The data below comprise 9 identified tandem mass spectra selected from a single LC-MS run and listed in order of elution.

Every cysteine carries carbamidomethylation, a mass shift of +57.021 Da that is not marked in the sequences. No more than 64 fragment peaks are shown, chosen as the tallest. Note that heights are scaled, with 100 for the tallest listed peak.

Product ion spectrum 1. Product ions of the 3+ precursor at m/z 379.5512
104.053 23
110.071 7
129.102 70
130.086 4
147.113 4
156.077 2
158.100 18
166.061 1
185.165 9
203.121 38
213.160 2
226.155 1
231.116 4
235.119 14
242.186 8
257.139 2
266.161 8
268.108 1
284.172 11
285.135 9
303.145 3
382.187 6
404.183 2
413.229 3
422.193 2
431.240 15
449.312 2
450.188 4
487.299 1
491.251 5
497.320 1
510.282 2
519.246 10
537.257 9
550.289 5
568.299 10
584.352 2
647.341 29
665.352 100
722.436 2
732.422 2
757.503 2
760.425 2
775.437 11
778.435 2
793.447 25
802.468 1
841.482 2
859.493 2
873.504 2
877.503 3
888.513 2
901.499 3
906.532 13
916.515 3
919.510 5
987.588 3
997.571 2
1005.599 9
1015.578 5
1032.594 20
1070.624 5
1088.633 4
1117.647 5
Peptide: MVLKPHFHK 99%
Ion assignments: y5 (665.352), y1-18 (129.102), a2 (203.121), y6 (793.447), immonium M (104.053), y3 (431.240), int(PH) (235.119), y7 (906.532), y2 (284.172), y4 (568.299), int(PHFH) (519.246), y8 (1005.599), int(VL-28) (185.165), int(HF) (285.135), int(LK) (242.186), y2-18 (266.161), immonium H (110.071), int(PHF) (382.187), y4-18 (550.289), y1 (147.113), b2 (231.116), y1-17 (130.086), y3-18 (413.229), int(HF-28) (257.139), int(VL) (213.160), int(KPHF) (510.282), int(HFH) (422.193), int(KP) (226.155)

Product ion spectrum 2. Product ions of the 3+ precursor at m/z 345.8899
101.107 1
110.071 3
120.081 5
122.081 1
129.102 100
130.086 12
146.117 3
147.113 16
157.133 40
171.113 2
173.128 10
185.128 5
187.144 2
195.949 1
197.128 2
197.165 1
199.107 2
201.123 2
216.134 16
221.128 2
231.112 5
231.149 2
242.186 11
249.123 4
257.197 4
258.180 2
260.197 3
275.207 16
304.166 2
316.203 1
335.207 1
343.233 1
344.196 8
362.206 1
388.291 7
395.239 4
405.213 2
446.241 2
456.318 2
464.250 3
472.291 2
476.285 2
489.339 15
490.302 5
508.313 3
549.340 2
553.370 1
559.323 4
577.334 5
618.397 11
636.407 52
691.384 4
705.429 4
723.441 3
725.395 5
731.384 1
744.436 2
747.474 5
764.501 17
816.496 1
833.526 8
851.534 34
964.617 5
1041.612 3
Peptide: ALSKFTLKK 99%
Ion assignments: y1-18 (129.102), y5 (636.407), a2 (157.133), y7 (851.534), y6 (764.501), y2 (275.207), y1 (147.113), int(SK) (216.134), y4 (489.339), y1-17 (130.086), int(LK) (242.186), y5-18 (618.397), int(LS-28) (173.128), int(FTL-18) (344.196), y7-18 (833.526), y3 (388.291), y6-17 (747.474), b2 (185.128), int(KFTL) (490.302), y8 (964.617), immonium F (120.081), int(FT-18) (231.112), int(FT) (249.123), y2-18 (257.197), int(SKFT) (464.250), int(LS) (201.123), int(FT-28) (221.128), y2-17 (258.180), int(LSKF) (476.285), int(TLK) (343.233), int(FTL) (362.206), immonium K (101.107)

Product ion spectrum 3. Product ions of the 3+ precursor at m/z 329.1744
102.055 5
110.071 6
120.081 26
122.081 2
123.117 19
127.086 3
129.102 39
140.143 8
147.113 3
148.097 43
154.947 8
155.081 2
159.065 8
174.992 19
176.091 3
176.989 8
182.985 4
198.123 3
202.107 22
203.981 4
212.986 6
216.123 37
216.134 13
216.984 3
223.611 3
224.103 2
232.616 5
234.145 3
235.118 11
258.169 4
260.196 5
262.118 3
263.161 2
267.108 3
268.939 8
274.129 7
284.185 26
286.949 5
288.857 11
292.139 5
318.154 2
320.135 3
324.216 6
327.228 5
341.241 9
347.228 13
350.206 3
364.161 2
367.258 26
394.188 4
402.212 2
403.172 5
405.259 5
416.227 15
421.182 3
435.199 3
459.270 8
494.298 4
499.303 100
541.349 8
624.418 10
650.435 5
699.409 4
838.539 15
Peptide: GPHEAFSKL 90%
Ion assignments: immonium F (120.081), y3 (347.228), b3-18 (274.129), immonium H (110.071), y2 (260.196), b3 (292.139), b4-18 (403.172), immonium E (102.055), y4 (494.298), a2 (127.086), b4 (421.182), b2 (155.081)

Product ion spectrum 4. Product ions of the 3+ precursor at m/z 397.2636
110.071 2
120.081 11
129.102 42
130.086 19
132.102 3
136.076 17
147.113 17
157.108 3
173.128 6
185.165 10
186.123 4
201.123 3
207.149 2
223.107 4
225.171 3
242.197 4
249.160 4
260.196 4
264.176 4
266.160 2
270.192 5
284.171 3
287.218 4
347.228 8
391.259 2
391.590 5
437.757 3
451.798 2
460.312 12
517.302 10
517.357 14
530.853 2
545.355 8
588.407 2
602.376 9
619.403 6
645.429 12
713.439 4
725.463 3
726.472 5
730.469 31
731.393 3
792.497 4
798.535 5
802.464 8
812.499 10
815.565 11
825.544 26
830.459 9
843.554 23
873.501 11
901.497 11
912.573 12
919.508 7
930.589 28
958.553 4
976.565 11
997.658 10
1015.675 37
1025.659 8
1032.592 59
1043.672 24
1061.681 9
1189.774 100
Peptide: RIKFGKLSLK 99%
Ion assignments: parent (1189.774), y1-18 (129.102), a9 (1015.675), b6 (730.469), b8 (930.589), b7-18 (825.544), b9 (1043.672), b7 (843.554), y1-17 (130.086), y1 (147.113), a4 (517.357), b8-18 (912.573), y4 (460.312), y6 (645.429), a7 (815.565), immonium F (120.081), b5 (602.376), b9-18 (1025.659), b4 (545.355), y3 (347.228), int(LS-28) (173.128), parent-17^3+ (391.590), b2 (270.192), y2 (260.196), b4-18^2+ (264.176), a2 (242.197), y7 (792.497), int(GK) (186.123), b6-17 (713.439), int(LS) (201.123), y8-18^2+ (451.798), y5 (588.407), parent-18^3+ (391.259)

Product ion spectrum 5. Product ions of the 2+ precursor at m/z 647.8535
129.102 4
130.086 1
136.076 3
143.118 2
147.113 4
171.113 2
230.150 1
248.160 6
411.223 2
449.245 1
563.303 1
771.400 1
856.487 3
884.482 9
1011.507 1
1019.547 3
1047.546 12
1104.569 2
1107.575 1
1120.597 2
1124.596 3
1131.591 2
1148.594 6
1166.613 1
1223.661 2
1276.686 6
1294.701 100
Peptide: AVLDRESLYTK 99%
Ion assignments: parent (1294.701), b9 (1047.546), b8 (884.482), b10 (1148.594), y2 (248.160), y1-18 (129.102), y1 (147.113), a9 (1019.547), y9 (1124.596), immonium Y (136.076), a8 (856.487), a10 (1120.597), a2 (143.118), y3 (411.223), y10 (1223.661), b2 (171.113), y9-17 (1107.575), y1-17 (130.086), b7 (771.400), y2-18 (230.150), y8 (1011.507)

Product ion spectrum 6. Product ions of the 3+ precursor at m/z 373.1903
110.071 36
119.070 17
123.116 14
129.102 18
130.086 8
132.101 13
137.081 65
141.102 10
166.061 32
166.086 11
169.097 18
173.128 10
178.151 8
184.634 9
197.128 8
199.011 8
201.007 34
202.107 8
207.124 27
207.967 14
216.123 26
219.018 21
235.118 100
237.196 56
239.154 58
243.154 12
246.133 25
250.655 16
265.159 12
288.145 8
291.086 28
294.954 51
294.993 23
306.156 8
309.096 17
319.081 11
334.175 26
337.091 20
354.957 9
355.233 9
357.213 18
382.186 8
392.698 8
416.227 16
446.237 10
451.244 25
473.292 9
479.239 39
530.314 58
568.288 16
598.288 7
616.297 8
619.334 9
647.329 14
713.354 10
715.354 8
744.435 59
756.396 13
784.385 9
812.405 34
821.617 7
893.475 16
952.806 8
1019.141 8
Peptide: APHPFPHPAF 99%
Ion assignments: immonium H (110.071), y7 (812.405), y3 (334.175), b2 (169.097), y5 (568.288), b6 (647.329), a7 (756.396), y1 (166.086), a2 (141.102), a6 (619.334), b7 (784.385), b3 (306.156), y6 (715.354), b3-18 (288.145), b4^2+ (202.107), b7^2+ (392.698)

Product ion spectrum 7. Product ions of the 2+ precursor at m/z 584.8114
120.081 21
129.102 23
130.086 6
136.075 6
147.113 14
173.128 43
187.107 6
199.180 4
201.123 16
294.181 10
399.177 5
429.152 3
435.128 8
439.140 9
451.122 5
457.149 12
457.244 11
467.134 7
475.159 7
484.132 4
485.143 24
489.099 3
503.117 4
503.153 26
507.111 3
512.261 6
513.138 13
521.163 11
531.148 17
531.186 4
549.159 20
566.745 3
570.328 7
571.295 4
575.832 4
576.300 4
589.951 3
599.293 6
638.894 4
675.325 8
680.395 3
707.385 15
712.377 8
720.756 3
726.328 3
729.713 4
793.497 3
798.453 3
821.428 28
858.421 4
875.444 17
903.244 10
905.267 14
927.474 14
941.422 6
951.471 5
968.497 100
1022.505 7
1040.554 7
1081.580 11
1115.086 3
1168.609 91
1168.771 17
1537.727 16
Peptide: SLFNHIYFK 99%
Ion assignments: y7 (968.497), parent (1168.609), a2 (173.128), y6 (821.428), y1-18 (129.102), immonium F (120.081), b7 (875.444), b2 (201.123), y5 (707.385), y1 (147.113), y8 (1081.580), y3 (457.244), y2 (294.181), b6 (712.377), y4 (570.328), b8 (1022.505), int(LFNH) (512.261), immonium Y (136.075), b5 (599.293), y1-17 (130.086), int(FNH) (399.177), y7-17 (951.471), a5 (571.295), parent-17^2+ (576.300), b7-17 (858.421)

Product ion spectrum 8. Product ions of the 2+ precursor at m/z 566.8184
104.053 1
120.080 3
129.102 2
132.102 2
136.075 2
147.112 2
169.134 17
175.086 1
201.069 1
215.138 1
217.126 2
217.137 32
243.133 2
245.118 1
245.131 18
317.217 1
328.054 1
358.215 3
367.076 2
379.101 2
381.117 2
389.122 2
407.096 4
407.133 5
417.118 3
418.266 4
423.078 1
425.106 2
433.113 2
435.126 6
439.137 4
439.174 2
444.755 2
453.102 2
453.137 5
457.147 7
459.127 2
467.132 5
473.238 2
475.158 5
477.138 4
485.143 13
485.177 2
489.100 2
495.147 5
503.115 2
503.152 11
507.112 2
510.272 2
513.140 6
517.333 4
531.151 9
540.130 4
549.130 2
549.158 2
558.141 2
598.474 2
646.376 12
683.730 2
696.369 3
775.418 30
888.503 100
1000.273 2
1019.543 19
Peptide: LMLEEVTGLK 99%
Ion assignments: y8 (888.503), a2 (217.137), y7 (775.418), y9 (1019.543), b2 (245.131), y6 (646.376), y4 (418.266), y5 (517.333), b3 (358.215), y1-18 (129.102), y9^2+ (510.272), int(LE) (243.133), y8^2+ (444.755), y1 (147.112), y3 (317.217), immonium M (104.053), int(LE-28) (215.138)

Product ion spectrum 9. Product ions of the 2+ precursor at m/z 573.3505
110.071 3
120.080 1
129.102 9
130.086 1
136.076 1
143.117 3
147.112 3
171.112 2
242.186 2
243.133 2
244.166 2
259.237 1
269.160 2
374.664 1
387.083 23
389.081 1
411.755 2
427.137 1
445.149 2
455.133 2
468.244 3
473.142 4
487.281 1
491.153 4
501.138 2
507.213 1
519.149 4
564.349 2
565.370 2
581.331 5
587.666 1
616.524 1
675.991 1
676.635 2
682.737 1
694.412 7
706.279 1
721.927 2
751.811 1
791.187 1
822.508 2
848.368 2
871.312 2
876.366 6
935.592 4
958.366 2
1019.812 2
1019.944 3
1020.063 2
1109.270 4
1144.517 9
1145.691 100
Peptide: [Gln->pyro-Glu]-QVLKIIASYK 90%
Ion assignments: parent (1145.691), y1-18 (129.102), y6 (694.412), y5 (581.331), y8 (935.592), y4 (468.244), y1 (147.112), b5 (565.370), parent-18^2+ (564.349), y7 (822.508), y7^2+ (411.755), immonium Y (136.076), y1-17 (130.086)

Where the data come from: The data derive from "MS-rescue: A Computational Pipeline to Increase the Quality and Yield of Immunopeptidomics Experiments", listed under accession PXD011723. Taxon: Homo sapiens. Immunopeptidomics of the Jurkat T-cell leukemia line, in which HLA class I peptides were isolated after cell lysis with different detergents at concentrations above or below their critical micelle concentration. The data serve to test a computational pipeline that refines peptide-spectrum assignment using the HLA allele binding specificities of the cell line. Detergent lysis, W6/32 anti-HLA class I immunoprecipitation, acid elution, reversed-phase prefractionation pooled into two fractions (odd/even), nano-UPLC-MS/MS on Orbitrap Fusion Lumos, unspecific cleavage, label-free. Sample conditions: strain: Jurkat; material: cells; health: T-cell acute lymphoblastic leukemia; treatment: lysis with Triton X-100; dose: 0.113% (w/v); detergent concentration: high relative to critical micelle concentration; extract: HLA class I immunoprecipitation (W6/32); fraction: pooled odd fractions. Protease digestion: not performed. Tandem mass spectra were obtained on Orbitrap Fusion Lumos.